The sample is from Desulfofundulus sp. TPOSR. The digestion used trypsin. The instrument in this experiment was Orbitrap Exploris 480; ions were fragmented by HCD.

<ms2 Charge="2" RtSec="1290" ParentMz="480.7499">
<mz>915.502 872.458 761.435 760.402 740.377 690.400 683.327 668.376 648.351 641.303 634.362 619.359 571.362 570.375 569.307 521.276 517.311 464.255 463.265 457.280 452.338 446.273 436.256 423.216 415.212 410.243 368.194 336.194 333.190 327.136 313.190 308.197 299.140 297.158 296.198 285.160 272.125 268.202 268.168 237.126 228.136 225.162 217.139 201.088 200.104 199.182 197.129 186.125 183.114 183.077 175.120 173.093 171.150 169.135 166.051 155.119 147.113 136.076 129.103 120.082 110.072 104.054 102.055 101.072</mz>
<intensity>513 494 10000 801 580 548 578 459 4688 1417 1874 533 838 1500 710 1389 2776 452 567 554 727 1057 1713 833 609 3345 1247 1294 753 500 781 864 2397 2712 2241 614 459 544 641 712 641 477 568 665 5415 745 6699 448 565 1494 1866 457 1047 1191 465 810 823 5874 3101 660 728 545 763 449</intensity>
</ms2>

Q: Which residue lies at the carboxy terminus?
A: K = lysine.

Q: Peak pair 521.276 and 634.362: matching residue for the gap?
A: Measured gap 113.086 versus residue mass 113.084: a match to leucine or isoleucine (L/I).

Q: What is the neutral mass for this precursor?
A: 959.485 Da, found by subtracting 1.00728 from the m/z and multiplying the difference by 2.

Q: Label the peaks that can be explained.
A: 147.113 y1 +K; 464.255 y4 +GLM(+15.99); 521.276 y5 +G; 634.362 y6 +I; 327.136 b2 +YY; 129.103 y1-H2O; 457.280 y5-CH4SO; 299.140 a2; 104.054 immonium M; 136.076 immonium Y

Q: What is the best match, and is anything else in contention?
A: YYIGGLM(+15.99)K 98%

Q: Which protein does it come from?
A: Glutamine synthetase (SAMN02745219_02634, A0A1M6JKH3, Desulfofundulus thermosubterraneus), residues 272 to 279 (shared; other genes: 1).

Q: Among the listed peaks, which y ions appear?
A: y1, y4, y5 and y6.